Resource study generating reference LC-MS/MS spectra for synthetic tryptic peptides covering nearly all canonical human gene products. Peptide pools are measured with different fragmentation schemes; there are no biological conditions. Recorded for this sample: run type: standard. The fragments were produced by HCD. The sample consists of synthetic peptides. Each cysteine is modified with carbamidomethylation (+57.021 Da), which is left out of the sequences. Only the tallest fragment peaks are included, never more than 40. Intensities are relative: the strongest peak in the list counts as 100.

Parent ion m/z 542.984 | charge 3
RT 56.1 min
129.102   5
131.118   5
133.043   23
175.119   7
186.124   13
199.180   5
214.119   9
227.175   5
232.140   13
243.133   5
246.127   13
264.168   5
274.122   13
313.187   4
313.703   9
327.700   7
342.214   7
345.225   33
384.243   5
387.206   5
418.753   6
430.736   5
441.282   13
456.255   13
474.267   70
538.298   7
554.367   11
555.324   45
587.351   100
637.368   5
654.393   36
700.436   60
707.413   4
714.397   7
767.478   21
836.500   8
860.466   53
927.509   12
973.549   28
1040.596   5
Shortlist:
#1 NVKNVVLCLLELGR: 0.99
PTMs: only the fixed ones; Molecular formula: C71H127N21O20S; Intensity explained: 92%; Cleavages seen: 12 of 13; Precursor neutral mass: 1625.930 Da; Residues the ladder does not order: N1-V2
Peak annotations: 175.12 [y1], 232.14 [y2], 345.23 [y3], 474.27 [y4], 587.35 [y5], 700.44 [y6], 860.47 [y7], 430.74 [y7^2], 973.55 [y8], 707.41 [y12^2], 214.12 [b2], 342.21 [b3], 456.26 [b4], 555.32 [b5], 654.39 [b6], 327.70 [b6^2], 767.48 [b7], 384.24 [b7^2], 927.51 [b8], 1040.60 [b9], 538.30 [b5-17], 637.37 [b6-17], 186.12 [a2], 199.18 [internal LL-28], 227.18 [internal LL], 243.13 [internal LE], 246.13 [internal LC-28], 274.12 [internal LC], 313.19 [internal NVV], 387.21 [internal LCL], 441.28 [internal VKNV], 133.04 [imm C(cam)]